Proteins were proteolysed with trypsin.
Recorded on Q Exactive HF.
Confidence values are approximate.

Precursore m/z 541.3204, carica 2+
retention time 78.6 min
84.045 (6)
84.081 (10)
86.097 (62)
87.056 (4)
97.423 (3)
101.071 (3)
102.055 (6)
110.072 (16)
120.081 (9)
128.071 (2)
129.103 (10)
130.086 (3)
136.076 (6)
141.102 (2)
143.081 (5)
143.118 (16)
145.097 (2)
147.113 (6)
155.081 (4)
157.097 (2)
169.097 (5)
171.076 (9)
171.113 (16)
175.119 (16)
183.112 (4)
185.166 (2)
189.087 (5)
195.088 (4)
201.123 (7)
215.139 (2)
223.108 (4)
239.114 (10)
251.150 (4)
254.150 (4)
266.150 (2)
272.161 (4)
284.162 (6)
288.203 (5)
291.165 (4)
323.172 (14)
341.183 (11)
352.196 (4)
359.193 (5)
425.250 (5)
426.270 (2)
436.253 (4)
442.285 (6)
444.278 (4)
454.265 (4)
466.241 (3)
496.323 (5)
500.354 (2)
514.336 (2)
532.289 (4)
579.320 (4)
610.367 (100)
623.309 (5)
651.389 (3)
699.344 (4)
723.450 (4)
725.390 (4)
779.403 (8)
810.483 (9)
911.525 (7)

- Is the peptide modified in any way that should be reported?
  No modifications to list.

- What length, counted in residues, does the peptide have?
  Length: 11 residues.

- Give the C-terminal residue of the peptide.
  R, that is, arginine.

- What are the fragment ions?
  y1 = 175.119 | y6 = 610.367 | y7 = 723.450 | y8 = 810.483 | y9 = 911.525 | b2 = 171.113 | b3 = 272.161 | b4 = 359.193 | y4-NH3 = 425.250 | b3-H2O = 254.150 | b4-H2O = 341.183 | b5-H2O = 454.265 | a2 = 143.118 | internal PA-CO = 141.102 | internal PA = 169.097 | internal TS-H2O = 171.076 | internal SL-H2O = 183.112 | internal TS = 189.087 | internal SL = 201.123 | internal IT = 215.139 | internal PAP = 266.150 | internal PAPAV = 436.253 | immonium L/I = 86.097

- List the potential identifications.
  GITSLPAPAVR (almost certain, 99%)

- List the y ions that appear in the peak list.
  y1, y6, y7, y8 and y9.

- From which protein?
  P-selectin (Selp, Q01102), residues 569 to 579.